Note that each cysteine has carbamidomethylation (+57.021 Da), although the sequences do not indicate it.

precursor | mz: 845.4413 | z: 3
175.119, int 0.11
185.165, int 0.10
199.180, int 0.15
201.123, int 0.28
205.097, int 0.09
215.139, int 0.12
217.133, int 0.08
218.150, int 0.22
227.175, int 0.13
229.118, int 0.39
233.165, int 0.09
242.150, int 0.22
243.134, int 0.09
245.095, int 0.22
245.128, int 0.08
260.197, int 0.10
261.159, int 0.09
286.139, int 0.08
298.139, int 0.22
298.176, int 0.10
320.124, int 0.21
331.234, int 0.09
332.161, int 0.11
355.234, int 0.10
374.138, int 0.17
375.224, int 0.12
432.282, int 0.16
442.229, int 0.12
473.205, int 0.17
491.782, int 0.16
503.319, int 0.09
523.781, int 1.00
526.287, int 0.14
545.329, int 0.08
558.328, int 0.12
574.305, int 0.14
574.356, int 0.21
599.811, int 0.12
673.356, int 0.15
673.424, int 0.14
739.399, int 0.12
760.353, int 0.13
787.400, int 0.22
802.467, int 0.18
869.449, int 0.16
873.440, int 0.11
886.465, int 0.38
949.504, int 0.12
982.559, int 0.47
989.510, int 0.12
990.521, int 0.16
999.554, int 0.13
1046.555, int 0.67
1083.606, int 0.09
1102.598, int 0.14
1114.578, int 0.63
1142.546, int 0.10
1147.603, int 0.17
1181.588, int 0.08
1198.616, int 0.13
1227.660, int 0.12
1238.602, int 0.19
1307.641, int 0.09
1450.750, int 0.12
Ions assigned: 218.150 -> y(2)+, 331.234 -> y(3)+, 432.282 -> y(4)+, 503.319 -> y(5)+, 574.356 -> y(6)+, 673.424 -> y(7)+, 802.467 -> y(8)+, 949.504 -> y(9)+, 1046.555 -> y(10)+, 523.781 -> y(10)++, 1147.603 -> y(11)+, 574.305 -> y(11)++, 1307.641 -> y(12)+, 245.128 -> b(2)+, 332.161 -> b(3)+, 558.328 -> b(5)+, 673.356 -> b(6)+, 787.400 -> b(7)+, 886.465 -> b(8)+, 999.554 -> b(9)+, 1114.578 -> b(10)+, 1227.660 -> b(11)+, 201.123 -> y(2)-NH3+, 982.559 -> y(10)-CH4SO+, 491.782 -> y(10)-CH4SO++, 1083.606 -> y(11)-CH4SO+, 869.449 -> b(8)-NH3+, 217.133 -> a(2)+, 199.180 -> int LL-CO, 215.139 -> int TL, 227.175 -> int LL, 229.118 -> int LD, 242.150 -> int VAA, 245.095 -> int PM[+15.9949], 298.176 -> int PSL, 374.138 -> int PM[+15.9949]E, 442.229 -> int LDNV, 473.205 -> int PM[+15.9949]EV, 526.287 -> int PSLLD
Sequences that fit:
- FPSLLDNVLDLCTPM[+15.9949]EVAATLAK (99%)
PTMs: oxidation on M15
Monoisotopic mass: 2533.2808 Da
Precursor mass error: +8.4 ppm
Matched intensity: 74%
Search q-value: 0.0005
Observed mass: 2533.302 Da

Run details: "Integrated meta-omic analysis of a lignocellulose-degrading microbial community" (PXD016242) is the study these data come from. Sample conditions: organism: SEM1b microbial consortium (Ruminiclostridium thermocellum, Coprothermobacter proteolyticus, Methanothermobacter thermautotrophicus and others); material: cells from culture; medium: spruce cellulose medium; time: 23 h. Proteins were digested with trypsin. Acquisition: HCD on Q Exactive.